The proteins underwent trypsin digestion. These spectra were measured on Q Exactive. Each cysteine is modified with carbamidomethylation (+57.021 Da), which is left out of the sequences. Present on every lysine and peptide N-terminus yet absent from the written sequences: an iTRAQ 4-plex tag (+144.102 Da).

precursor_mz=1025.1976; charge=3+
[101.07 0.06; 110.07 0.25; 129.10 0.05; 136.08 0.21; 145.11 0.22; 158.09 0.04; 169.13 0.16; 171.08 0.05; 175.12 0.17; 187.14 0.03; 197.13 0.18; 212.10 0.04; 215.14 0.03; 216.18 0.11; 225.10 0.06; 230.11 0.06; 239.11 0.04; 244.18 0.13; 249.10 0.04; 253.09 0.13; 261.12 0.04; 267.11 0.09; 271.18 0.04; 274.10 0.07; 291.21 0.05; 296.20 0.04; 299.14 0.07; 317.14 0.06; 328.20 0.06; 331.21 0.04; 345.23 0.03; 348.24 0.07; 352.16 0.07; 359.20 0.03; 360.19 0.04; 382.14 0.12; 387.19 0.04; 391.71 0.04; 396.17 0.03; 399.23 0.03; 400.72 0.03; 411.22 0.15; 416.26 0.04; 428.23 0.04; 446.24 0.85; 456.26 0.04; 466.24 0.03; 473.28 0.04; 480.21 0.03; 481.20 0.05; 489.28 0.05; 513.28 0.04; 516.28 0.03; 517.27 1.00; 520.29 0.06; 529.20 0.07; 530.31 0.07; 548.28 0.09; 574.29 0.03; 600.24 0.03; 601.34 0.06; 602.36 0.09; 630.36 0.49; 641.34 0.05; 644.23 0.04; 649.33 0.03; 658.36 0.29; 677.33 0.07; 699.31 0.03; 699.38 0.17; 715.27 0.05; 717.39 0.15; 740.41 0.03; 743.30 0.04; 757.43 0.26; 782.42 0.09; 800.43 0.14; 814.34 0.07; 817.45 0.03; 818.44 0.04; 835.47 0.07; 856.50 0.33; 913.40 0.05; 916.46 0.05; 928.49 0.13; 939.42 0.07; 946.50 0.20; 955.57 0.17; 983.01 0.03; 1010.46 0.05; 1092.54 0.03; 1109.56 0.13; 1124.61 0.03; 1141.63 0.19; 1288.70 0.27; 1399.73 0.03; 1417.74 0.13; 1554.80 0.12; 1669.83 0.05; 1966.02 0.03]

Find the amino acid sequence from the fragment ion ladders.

The 3+ precursor at m/z 1025.1976 corresponds to a neutral mass of 3072.571 Da.

Here is the y series, read from the C-terminus and starting from water plus a proton (19.018):
y1 175.12: +156.10 = R
y3 345.23: +170.11 = tentatively A + V, or G + L/I, order unknown
y4 416.26: +71.03 = A
y5 473.28: +57.02 = G
y6 530.31: +57.03 = G
y7 601.34: +71.03 = A
y8 658.36: +57.02 = G
y9 757.43: +99.07 = V
y10 856.50: +99.07 = V
y11 955.57: +99.07 = V
y ion 1141.63: +186.06 = tentatively W, or A + D, or E + G, order unknown
y ion 1288.70: +147.07 = F
y ion 1417.74: +129.04 = E
y ion 1554.80: +137.06 = H
y ion 1669.83: +115.03 = D
From the last y ion to the whole peptide (MH+): 1403.75 = a stretch that the mass alone does not identify

b-ion ladder, read starting at the N-terminus, from a single proton (1.007):
b1 244.18: +243.17 = V with the terminal +144.10
b2 331.21: +87.03 = S
b3 446.24: +115.03 = D
b4 517.27: +71.03 = A
b5 630.36: +113.09 = L/I
b6 717.39: +87.03 = S
b7 818.44: +101.05 = T
b8 946.50: +128.06 = Q
b9 1109.56: +163.06 = Y

b 1109.56 plus y 1669.83 differs from the neutral mass plus two protons by 295.20 = a stretch that the mass alone does not identify

From these steps alone: VSDALSTQY[295.20 Da]DHEF[186.06 Da]VVVGAGGA[170.11 Da]R. L stands for leucine or isoleucine, which have the same mass.

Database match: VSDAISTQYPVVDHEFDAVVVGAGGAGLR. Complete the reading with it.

PVV weighs 295.190, for the gap of 295.20.
DA weighs 186.064, for the gap of 186.06.
GL weighs 170.106, for the gap of 170.11.
Its calculated mass is 3072.564 Da, and the precursor gives 3072.571.

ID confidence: 99%
Explained peaks: 517.27 b4, 446.24 b3, 630.36 b5, 856.50 y10, 658.36 y8, 1288.70 y14, 757.43 y9, 110.07 imm. H, 145.11 whole tag, 136.08 imm. Y, 946.50 b8, 1141.63 y13, 197.13 int PV, 955.57 y11, 175.12 y1, 699.38 b6-H2O, 169.13 int PV-CO, 717.39 b6, 411.22 int PVVD, 800.43 b7-H2O, 1417.74 y15, 253.09 int DH, 1109.56 b9, 244.18 b1, 928.49 b8-H2O, 1554.80 y16, 382.14 int DHE, 216.18 a1, 267.11 int HE, 548.28 int PVVDH, 602.36 a5, 274.10 int SDA, 529.20 int DHEF, 677.33 int PVVDHE, 352.16 int VDH, 530.31 y6, 299.14 int STQ-H2O, 328.20 y3-NH3, 601.34 y7, 225.10 int DH-CO, 230.11 int TQ, 317.14 int STQ, 101.07 imm. Q, 1669.83 y17, 481.20 int VDHE, 489.28 a4, 641.34 y8-NH3, 416.26 y4, 513.28 y6-NH3, 296.20 int PVV, 387.19 int SDAI, 158.09 y1-NH3, 456.26 y5-NH3, 249.10 int HE-H2O, 428.23 b3-H2O, 331.21 b2, 239.11 int HE-CO, 261.12 int YP, 473.28 y5, 818.44 b7, 212.10 int TQ-H2O, 360.19 int YPV, 271.18 y2-NH3, 345.23 y3, 740.41 y9-NH3, 399.23 y4-NH3, 480.21 int STQY, 1399.73 y15-H2O, 1092.54 b9-NH3, 983.01 y20²⁺, 1124.61 y13-NH3